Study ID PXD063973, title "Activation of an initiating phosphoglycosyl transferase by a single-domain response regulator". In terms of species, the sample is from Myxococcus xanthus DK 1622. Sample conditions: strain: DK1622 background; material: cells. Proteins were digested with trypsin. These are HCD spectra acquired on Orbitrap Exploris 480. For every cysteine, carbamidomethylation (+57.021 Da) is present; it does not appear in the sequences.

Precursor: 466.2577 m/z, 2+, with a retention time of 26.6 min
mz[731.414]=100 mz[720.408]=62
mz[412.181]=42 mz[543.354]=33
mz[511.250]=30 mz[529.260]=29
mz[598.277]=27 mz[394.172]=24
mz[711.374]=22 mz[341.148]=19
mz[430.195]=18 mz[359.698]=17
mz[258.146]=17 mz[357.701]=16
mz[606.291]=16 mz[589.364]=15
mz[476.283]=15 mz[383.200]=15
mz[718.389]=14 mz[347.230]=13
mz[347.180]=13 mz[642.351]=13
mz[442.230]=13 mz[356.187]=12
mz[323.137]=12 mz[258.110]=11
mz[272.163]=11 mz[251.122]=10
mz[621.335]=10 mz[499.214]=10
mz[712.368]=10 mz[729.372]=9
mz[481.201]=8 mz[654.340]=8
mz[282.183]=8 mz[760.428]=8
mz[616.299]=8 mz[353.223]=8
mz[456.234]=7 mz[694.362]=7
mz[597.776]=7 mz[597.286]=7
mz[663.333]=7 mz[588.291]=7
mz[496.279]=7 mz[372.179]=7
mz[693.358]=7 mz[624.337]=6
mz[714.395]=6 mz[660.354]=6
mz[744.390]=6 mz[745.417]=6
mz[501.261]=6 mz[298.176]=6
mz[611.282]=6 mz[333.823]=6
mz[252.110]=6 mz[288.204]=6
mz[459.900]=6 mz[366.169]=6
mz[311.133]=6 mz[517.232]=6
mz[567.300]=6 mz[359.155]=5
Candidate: EQTAVLSIA
P(correct): 98%
PTMs: none
Elemental formula: C40H70N10O15
Error: -1.5 ppm
Matched intensity: 24%
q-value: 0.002
Protein's organism: Myxococcus xanthus
Measured neutral mass: 930.501 Da
Residues whose order the peaks leave open: E1-Q2, I8-A9
Annotated peaks: b_4-H2O (412.181), b_5-H2O (511.250), b_5 (529.260), b_7-H2O (711.374), b_3-H2O (341.148), b_4 (430.195), b_6 (642.351), b_2 (258.110), y_3-H2O (272.163), b_7 (729.372), b_6-H2O (624.337), b_3 (359.155)